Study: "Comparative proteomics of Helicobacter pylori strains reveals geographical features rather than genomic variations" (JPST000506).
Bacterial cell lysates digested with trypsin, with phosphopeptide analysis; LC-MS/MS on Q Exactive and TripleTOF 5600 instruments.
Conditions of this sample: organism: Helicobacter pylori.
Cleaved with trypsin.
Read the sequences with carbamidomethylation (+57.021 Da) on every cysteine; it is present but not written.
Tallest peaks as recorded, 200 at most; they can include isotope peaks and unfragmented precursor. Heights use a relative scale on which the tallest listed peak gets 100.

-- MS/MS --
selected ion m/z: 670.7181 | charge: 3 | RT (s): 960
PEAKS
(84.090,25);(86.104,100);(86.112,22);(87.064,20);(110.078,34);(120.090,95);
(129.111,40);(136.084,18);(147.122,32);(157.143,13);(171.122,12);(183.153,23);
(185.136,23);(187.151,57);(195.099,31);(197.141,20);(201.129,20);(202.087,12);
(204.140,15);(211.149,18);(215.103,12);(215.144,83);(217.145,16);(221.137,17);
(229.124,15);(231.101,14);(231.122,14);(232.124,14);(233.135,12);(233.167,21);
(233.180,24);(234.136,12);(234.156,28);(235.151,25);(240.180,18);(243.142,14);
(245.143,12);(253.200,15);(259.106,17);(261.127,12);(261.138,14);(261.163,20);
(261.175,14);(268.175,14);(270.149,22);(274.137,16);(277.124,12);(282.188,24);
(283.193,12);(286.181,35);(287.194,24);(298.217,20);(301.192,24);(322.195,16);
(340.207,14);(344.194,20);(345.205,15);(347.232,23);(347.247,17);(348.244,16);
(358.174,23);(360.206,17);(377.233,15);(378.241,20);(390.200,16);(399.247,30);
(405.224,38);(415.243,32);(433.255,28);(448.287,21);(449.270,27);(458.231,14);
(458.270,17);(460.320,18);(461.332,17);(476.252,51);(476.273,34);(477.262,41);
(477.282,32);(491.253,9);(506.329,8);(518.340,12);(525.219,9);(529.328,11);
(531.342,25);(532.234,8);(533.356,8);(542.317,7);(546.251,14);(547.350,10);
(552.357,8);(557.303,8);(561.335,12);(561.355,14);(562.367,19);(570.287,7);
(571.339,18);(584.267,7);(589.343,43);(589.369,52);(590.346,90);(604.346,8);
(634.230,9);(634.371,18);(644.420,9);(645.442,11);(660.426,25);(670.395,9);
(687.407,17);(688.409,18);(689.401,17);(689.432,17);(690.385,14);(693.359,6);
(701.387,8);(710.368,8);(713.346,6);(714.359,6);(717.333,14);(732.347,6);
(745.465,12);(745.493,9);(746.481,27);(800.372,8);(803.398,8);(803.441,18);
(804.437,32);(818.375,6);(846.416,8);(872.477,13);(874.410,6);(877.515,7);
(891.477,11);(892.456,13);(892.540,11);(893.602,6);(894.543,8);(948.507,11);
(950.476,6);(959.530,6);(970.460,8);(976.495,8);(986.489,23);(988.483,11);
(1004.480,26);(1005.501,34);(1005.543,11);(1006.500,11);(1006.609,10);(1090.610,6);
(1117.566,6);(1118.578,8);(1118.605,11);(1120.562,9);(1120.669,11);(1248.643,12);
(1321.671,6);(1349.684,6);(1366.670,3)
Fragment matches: y3+ 347.232 | y4+ 460.320 | y5+ 531.342 | y7+ 745.493 | y8+ 892.540 | y10+ 1120.669 | y11++ 604.346 | b4+ 405.224 | b5+ 476.252 | b6+ 589.343 | b7+ 688.409 | b8+ 803.441 | b10+ 1005.501 | b11+ 1118.578 | b6-H2O+ 571.339 | b9-H2O+ 872.477 | b10-NH3+ 988.483 | b12-NH3+ 1248.643 | b13-NH3+ 1349.684 | b10+ isotope 1006.500
Rank 1: HGPIALVDSN(+0.98)LFTIALLSK [35%] or HGPIALVDSNLFTIALLSK picked at isotope +1 [25%]
A deamidated peptide is hard to tell from a heavier isotope of the unmodified one.
Measured neutral mass: 2009.132 Da